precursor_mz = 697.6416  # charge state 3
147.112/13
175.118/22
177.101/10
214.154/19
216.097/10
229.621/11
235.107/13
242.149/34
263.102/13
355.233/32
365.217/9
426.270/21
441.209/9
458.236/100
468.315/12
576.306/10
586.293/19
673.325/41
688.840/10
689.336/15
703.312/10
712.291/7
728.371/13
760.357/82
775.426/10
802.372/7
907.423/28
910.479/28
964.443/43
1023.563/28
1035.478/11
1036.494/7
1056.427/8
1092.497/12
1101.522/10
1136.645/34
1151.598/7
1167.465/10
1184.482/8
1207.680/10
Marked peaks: 175.118 [y1], 216.097 [internal NT], 229.621 [y3++], 235.107 [a2], 263.102 [b2], 441.209 [y3-NH3], 458.236 [y3], 586.293 [y4], 673.325 [y5], 712.291 [b6], 760.357 [y6], 907.423 [y7], 964.443 [y8], 1035.478 [y9], 1056.427 [b10], 1092.497 [y10], 1167.465 [b12-NH3], 1184.482 [b12]
Best match: FDSFNTSEAGAGFSSQPE[+57.0215]R - 0.75

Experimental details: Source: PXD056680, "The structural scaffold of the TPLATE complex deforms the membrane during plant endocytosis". organism=Arabidopsis thaliana. Purified TPLATE complex crosslinked with DSSO in solution, reduced, alkylated, Trypsin/LysC digested; nanoLC on 50 cm μPAC C18 column, Orbitrap Fusion Lumos data-dependent acquisition with stepped HCD. Peptides were generated by digestion with trypsin.